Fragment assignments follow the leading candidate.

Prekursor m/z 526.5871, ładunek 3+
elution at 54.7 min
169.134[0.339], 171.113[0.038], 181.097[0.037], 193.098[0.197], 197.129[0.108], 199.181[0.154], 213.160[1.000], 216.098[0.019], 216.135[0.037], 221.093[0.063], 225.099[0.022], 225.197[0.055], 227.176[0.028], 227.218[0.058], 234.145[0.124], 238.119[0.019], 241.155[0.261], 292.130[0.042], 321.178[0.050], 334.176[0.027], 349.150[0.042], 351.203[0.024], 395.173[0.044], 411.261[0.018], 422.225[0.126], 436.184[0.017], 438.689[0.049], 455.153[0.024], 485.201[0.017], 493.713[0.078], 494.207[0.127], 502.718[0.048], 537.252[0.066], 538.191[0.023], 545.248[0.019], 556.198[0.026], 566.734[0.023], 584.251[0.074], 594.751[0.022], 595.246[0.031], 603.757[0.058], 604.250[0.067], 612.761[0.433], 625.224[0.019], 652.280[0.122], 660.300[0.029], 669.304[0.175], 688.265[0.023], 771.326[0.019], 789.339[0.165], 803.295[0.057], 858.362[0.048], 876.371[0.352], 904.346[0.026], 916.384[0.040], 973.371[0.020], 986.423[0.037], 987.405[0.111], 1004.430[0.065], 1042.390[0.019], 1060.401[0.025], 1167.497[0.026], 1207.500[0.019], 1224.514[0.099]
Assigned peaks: y2 at 234.145 | y3 at 321.178 | y4 at 422.225 | y5 at 537.252 | y6 at 652.280 | y7 at 789.339 | y7++ at 395.173 | y8 at 876.371 | y8++ at 438.689 | y9 at 1004.430 | y9++ at 502.718 | y10 at 1167.497 | y10++ at 584.251 | y11 at 1224.514 | y11++ at 612.761 | y12++ at 669.304 | b2 at 241.155 | b4 at 411.261 | y2-H2O at 216.135 | y7-H2O at 771.326 | y8-H2O at 858.362 | y9-H2O at 986.423 | y9-NH3 at 987.405 | y9-H2O++ at 493.713 | y9-NH3++ at 494.207 | y11-NH3 at 1207.500 | y11-H2O++ at 603.757 | y11-NH3++ at 604.250 | y12-H2O++ at 660.300 | a2 at 213.160 | int(IG) at 171.113 | int(GY-CO) at 193.098 | int(LI-CO) at 199.181 | int(QS) at 216.098 | int(GY) at 221.093 | int(SH) at 225.099 | int(LI) at 227.176 | int(YQ) at 292.130 | int(IGY) at 334.176 | int(GYQ) at 349.150 | int(GYQS) at 436.184 | int(SHDD) at 455.153
Best hit: [Delta:H(2)C(2)]-TLIGYQSHDDTSSK (leaning)

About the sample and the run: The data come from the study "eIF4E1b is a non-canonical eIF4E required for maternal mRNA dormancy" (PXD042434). In terms of species, the sample is from Danio rerio. Proteolytic enzyme: trypsin. Fragmentation was carried out by HCD.